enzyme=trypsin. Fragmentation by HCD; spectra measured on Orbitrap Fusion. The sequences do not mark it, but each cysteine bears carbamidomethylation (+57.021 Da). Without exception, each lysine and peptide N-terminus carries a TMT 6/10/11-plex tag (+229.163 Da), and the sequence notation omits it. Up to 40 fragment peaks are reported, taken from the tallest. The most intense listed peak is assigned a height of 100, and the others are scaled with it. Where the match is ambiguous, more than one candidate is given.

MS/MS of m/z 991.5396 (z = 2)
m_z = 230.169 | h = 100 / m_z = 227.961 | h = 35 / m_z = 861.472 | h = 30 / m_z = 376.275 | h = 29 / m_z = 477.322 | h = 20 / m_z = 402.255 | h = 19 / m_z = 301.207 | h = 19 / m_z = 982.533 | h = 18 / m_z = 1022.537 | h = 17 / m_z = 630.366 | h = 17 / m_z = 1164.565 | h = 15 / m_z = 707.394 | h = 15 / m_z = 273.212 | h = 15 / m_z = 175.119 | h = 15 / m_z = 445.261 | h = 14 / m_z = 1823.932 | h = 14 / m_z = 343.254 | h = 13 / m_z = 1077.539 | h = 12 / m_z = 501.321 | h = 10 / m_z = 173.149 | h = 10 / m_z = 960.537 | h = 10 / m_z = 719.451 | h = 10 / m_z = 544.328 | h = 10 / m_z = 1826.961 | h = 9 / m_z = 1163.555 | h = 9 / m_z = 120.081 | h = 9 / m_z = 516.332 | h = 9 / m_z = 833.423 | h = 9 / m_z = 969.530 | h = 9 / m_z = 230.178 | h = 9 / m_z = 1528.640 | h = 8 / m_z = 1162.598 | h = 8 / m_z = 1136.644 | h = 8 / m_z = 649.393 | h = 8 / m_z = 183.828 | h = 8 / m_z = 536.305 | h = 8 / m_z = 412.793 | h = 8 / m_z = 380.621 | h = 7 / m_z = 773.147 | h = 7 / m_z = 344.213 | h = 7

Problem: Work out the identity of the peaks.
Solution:
230.169 cleaved tag
344.213 b1
376.275 y1
445.261 b2
516.332 a3
536.305 y2
544.328 b3
649.393 y3
707.394 b4
861.472 y5
960.537 y6
982.533 precursor-H2O++
1022.537 b7
1162.598 y8

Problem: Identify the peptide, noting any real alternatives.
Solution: NTVYLSDVPDICK 99%

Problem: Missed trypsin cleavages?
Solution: No.

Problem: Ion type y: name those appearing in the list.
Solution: y1, y2, y3, y5, y6 and y8.

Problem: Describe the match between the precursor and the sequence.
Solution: The calculated m/z comes out at 991.5371, for an error of +2.5 ppm.

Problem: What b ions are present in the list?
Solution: b1, b2, b3, b4 and b7.